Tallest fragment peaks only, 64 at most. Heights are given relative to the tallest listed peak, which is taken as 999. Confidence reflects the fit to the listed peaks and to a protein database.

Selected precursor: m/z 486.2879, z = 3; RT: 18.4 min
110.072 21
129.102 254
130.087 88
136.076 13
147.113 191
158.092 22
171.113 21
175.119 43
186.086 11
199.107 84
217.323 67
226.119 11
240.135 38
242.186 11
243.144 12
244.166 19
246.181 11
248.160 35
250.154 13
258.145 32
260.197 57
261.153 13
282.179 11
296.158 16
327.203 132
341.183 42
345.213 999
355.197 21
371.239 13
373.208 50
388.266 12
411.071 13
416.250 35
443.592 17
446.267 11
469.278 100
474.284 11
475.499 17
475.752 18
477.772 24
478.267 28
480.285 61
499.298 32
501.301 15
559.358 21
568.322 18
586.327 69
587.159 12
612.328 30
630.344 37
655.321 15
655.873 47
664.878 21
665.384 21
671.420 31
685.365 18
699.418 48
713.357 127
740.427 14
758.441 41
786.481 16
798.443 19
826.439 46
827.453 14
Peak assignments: 129.102 y1-H2O+, 130.087 y1-NH3+, 147.113 y1+, 250.154 b4++, 258.145 y2-H2O+, 355.197 y3-H2O+, 371.239 b3+, 373.208 y3+, 480.285 p-H2O+++, 499.298 b4+, 501.301 y4+, 568.322 b5-H2O+, 586.327 b5+, 612.328 y5-H2O+, 630.344 y5+, 655.873 b11++, 671.420 a6+, 699.418 b6+, 740.427 y6-H2O+, 758.441 y6+
Top hit: RTIQSLKEKPEK
Estimated probability: 99%
Mass error: +0.6 ppm | Intensity explained: 32% | Protein: OTU domain-containing protein 4 (Otud4, B2RRE7) | Organism: Mus musculus | Precursor neutral mass: 1455.842 Da | Residues the ladder does not order: R1-I3, P10-E11

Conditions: The sample originates from Mus musculus. Experimental condition: strain: NRAS-mutated mouse melanoma cells; material: cultured melanoma cells; medium: HAM F-12 with 10% fetal bovine serum; extract: anti-ARAF immunoprecipitation, on-bead tryptic digest. Peptides were produced with trypsin as the protease. Acquisition details: instrument Q Exactive HF-X, fragmentation HCD.